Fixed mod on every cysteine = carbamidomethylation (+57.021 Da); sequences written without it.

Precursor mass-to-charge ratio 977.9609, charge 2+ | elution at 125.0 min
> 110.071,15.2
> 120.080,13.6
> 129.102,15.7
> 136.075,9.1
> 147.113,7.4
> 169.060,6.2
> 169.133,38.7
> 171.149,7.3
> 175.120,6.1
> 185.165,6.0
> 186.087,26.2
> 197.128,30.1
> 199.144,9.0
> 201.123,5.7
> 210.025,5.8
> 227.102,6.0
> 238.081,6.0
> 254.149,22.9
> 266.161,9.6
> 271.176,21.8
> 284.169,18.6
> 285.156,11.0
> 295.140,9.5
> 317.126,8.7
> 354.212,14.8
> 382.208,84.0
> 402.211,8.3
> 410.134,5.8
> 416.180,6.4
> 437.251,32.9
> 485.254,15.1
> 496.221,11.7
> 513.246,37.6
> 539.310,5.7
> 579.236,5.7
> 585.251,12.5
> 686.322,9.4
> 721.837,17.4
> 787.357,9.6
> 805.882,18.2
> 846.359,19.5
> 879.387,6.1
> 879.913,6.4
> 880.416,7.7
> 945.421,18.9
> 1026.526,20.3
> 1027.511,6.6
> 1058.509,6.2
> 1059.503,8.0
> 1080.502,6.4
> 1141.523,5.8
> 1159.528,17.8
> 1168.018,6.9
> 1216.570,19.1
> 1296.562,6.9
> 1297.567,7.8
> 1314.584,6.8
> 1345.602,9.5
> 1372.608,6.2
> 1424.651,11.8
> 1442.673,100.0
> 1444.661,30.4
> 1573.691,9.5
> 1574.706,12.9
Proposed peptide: PVGQMPEGTIVCCLEHK [0.99]
Molecular formula: C82H135N23O26S3
Theoretical neutral mass: 1953.9111 Da
Precursor error: -2.0 ppm
Explained intensity: 67%
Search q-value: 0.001
Observed mass: 1953.907 Da
Order not fixed by the main ion series: P1-V2, G8-T9, C13-E15
Ion assignments:
> 110.071,15.2 immonium H
> 120.080,13.6 ?
> 129.102,15.7 y1-H2O
> 136.075,9.1 ?
> 147.113,7.4 y1
> 169.060,6.2 ?
> 169.133,38.7 a2
> 171.149,7.3 ?
> 175.120,6.1 ?
> 185.165,6.0 ?
> 186.087,26.2 GQ internal
> 197.128,30.1 b2
> 199.144,9.0 ?
> 201.123,5.7 ?
> 210.025,5.8 ?
> 227.102,6.0 PE internal
> 238.081,6.0 ?
> 254.149,22.9 b3
> 266.161,9.6 y2-H2O
> 271.176,21.8 ?
> 284.169,18.6 y2
> 285.156,11.0 VGQ internal
> 295.140,9.5 ?
> 317.126,8.7 GQM internal
> 354.212,14.8 a4
> 382.208,84.0 b4
> 402.211,8.3 ?
> 410.134,5.8 ?
> 416.180,6.4 ?
> 437.251,32.9 ?
> 485.254,15.1 a5
> 496.221,11.7 b5-NH3
> 513.246,37.6 b5
> 539.310,5.7 ?
> 579.236,5.7 ?
> 585.251,12.5 ?
> 686.322,9.4 y5
> 721.837,17.4 y12^2+
> 787.357,9.6 y13^2+
> 805.882,18.2 ?
> 846.359,19.5 y6
> 879.387,6.1 b9-H2O
> 879.913,6.4 y15^2+
> 880.416,7.7 y15^2+ isotope
> 945.421,18.9 y7
> 1026.526,20.3 ?
> 1027.511,6.6 ?
> 1058.509,6.2 y8
> 1059.503,8.0 y8 isotope
> 1080.502,6.4 ?
> 1141.523,5.8 y9-H2O
> 1159.528,17.8 ?
> 1168.018,6.9 ?
> 1216.570,19.1 y10
> 1296.562,6.9 ?
> 1297.567,7.8 ?
> 1314.584,6.8 ?
> 1345.602,9.5 y11
> 1372.608,6.2 ?
> 1424.651,11.8 y12-H2O
> 1442.673,100.0 y12
> 1444.661,30.4 ?
> 1573.691,9.5 y13
> 1574.706,12.9 y13 isotope

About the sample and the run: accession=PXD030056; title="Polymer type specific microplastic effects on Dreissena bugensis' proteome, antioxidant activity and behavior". Species of origin: Dreissena rostriformis bugensis. Sample conditions: material: digestive gland. The digest was prepared with trypsin. The instrument was Q Exactive HF-X.